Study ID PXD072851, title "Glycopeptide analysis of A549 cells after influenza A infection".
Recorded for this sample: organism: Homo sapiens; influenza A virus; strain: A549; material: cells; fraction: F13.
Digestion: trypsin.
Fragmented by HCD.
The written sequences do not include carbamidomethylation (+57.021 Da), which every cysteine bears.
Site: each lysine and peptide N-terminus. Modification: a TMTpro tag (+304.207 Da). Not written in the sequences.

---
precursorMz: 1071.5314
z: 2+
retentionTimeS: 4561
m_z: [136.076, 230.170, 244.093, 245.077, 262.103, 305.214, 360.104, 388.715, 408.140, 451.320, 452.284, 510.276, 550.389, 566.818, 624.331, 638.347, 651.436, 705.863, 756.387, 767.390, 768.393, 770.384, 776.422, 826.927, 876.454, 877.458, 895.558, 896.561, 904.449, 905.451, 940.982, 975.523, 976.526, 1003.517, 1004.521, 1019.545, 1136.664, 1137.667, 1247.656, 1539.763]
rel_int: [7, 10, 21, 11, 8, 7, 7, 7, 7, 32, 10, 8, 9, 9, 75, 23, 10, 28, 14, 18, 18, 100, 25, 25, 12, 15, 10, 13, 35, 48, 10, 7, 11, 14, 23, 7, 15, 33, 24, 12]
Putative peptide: RAEDGSVIDYELIDQD, 99%
Formula: C85[13C]7H145N21[15N]2O35; Mass error: +1.6 ppm; Matched intensity: 49%; Measured neutral mass: 2141.048 Da; Stretches of unproven order: R1-D4, G5-V7, I13-D14, Q15-D16
Marked peaks:
136.076 Y immonium
244.093 y2-H2O
245.077 y2-NH3
262.103 y2
305.214 cleaved tag
360.104 y3-NH3
408.140 int. DYE
566.818 b8++
624.331 b9++
705.863 b10++
770.384 b11++
776.422 b4
826.927 b12++
940.982 b14++
1019.545 b7
1247.656 b9
1539.763 b11